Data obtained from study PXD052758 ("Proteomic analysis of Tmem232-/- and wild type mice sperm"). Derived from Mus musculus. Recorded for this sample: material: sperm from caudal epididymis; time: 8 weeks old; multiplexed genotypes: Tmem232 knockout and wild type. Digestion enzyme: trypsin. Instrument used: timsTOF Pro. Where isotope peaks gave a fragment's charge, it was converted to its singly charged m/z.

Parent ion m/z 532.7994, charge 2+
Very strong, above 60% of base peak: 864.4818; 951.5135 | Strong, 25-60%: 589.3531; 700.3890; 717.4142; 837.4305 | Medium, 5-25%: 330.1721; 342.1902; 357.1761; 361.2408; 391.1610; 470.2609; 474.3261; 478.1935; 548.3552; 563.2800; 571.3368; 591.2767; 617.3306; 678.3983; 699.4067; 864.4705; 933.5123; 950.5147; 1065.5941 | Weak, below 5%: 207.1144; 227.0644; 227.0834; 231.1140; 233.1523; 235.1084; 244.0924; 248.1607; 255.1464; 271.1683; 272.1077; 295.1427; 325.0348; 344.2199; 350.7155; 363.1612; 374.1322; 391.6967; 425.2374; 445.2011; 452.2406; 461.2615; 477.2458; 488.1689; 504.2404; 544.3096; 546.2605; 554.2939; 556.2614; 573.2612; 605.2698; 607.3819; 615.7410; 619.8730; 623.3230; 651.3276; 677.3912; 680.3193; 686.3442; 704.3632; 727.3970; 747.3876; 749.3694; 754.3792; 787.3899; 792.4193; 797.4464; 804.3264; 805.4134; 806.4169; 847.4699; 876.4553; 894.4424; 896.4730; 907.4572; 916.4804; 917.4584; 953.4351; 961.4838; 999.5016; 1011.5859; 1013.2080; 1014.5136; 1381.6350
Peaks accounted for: y2 +TK at 248.1607, y3 +L at 361.2408, y4 +I at 474.3261, y5 +D at 589.3531, y6 +Q at 717.4142, y7 +F at 864.4818, y8 +S at 951.5135, b5 at 591.2767, b6 +I at 704.3632, y3-NH3 at 344.2199, y5-H2O at 571.3368, y6-H2O at 699.4067, y6-NH3 at 700.3890, y8-H2O at 933.5123, b5-H2O at 573.2612, b6-H2O at 686.3442, a5 at 563.2800, internal SF-CO at 207.1144, internal SF at 235.1084, internal QD at 244.0924, internal QDI at 357.1761, internal FQD at 391.1610, internal QDIL at 470.2609, internal SFQD at 478.1935
Peptide candidates:
1. LSFQDILTK [99%]
Modifications: none
Mass error: -6.7 ppm
Share of listed intensity explained: 65%
Bond coverage: 7 of 8
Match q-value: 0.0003
Order not shown by the fragments: T8-K9